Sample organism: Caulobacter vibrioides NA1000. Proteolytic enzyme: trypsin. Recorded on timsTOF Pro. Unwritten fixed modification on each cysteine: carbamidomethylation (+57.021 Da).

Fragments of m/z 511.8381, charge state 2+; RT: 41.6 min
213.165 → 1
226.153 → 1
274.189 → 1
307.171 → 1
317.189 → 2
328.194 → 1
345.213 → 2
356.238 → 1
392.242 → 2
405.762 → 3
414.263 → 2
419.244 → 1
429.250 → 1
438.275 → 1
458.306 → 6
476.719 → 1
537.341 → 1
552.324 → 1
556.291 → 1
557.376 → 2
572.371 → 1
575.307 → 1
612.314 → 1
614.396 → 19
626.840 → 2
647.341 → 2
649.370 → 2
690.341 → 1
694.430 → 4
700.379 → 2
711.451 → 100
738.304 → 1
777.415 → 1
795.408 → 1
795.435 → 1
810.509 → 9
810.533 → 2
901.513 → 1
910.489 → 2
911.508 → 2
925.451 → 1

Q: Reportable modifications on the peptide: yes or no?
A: None to report.

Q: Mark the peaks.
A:
| m/z | ion |
|---|---|
| 274.19 | y2 +VR |
| 458.31 | y4 +LA |
| 557.38 | y5 +V |
| 614.40 | y6 +G |
| 711.45 | y7 +P |
| 810.51 | y8 +V |
| 405.76 | y8^2+ |
| 328.19 | y3-NH3 |
| 694.43 | y7-NH3 |
| 537.34 | int. PGVLAV |

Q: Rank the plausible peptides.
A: VLVPGVLAVR, 99%